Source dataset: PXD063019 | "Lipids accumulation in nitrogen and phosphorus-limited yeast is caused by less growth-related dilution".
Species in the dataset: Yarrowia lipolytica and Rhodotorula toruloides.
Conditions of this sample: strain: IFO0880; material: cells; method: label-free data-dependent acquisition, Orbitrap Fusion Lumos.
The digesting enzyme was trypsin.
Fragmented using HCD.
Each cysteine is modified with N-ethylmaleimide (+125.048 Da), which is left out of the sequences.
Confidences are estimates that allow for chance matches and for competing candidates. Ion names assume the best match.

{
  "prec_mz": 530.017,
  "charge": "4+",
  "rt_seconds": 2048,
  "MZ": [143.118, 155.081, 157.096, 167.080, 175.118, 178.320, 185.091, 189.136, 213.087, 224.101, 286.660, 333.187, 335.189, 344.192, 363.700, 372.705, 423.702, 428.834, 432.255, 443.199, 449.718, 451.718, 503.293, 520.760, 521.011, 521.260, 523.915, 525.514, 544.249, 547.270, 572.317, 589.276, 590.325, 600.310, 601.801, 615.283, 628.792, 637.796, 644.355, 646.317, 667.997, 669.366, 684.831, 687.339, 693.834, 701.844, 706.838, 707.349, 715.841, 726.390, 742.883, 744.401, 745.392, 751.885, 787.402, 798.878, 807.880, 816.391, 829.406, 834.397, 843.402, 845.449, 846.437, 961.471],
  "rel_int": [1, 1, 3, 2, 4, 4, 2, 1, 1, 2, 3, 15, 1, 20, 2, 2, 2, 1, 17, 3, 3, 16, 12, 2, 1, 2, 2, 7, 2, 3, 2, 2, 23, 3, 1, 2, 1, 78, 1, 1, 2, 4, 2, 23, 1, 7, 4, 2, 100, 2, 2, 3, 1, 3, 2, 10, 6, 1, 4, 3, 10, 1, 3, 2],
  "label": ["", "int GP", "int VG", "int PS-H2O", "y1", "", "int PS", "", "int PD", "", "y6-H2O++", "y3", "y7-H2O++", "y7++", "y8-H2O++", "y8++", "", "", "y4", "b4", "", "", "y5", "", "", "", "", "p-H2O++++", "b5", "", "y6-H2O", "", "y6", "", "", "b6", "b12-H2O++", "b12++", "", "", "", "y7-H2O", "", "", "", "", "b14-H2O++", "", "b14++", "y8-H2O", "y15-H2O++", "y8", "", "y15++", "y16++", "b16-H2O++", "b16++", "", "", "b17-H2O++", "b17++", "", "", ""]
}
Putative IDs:
* GRNDTAAYRGPDVGPSAVSAR - firm, 99%
Backbone bonds with an ion: 11 of 20
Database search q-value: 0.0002
Protein match: BY PROTMAP: gi|472582361|gb|EMS20053.1| CCCH zinc finger DNA binding protein [Rhodosporidium toruloides NP11] gi|647400265|emb|CDR45576.1| RHTO0S11e02146g1_1 [Rhodosporidium toruloides] (FGENESH: predicted gene_3.77, A0A0K3CB51)